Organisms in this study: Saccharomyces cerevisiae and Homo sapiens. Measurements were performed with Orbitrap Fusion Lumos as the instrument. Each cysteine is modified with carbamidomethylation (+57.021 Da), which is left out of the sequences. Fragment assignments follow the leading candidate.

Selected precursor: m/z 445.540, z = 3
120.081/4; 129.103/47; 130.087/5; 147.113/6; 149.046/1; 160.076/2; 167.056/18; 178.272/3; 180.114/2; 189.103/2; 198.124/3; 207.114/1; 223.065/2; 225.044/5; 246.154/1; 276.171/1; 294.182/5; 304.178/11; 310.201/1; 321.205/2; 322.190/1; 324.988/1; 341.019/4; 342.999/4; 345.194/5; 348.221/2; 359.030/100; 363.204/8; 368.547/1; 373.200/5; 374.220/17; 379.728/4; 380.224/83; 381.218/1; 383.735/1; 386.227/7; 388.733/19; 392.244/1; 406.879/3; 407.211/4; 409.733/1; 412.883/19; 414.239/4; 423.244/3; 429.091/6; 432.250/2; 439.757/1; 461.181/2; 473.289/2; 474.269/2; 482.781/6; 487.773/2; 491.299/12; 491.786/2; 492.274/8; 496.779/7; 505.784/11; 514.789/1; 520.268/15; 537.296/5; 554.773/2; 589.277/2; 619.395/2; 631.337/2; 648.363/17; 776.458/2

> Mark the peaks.
m/z 120.081: immonium F
m/z 129.103: y1-H2O
m/z 130.087: y1-NH3
m/z 147.113: y1
m/z 246.154: y4-H3PO4(2+)
m/z 276.171: y2-H2O
m/z 294.182: y2
m/z 304.178: b2
m/z 310.201: y5-H3PO4(2+)
m/z 363.204: y3-H3PO4
m/z 373.200: b3-H3PO4
m/z 383.735: y6-H3PO4(2+)
m/z 388.733: b6-H3PO4(2+)
m/z 412.883: precursor-H3PO4(3+)
m/z 461.181: y3
m/z 491.299: y4-H3PO4
m/z 520.268: b4-H3PO4
m/z 589.277: y4
m/z 619.395: y5-H3PO4
m/z 648.363: b5-H3PO4
m/z 776.458: b6-H3PO4

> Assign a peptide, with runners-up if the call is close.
{"RFS[Phospho]FKKS[Phospho]FK": "99%"}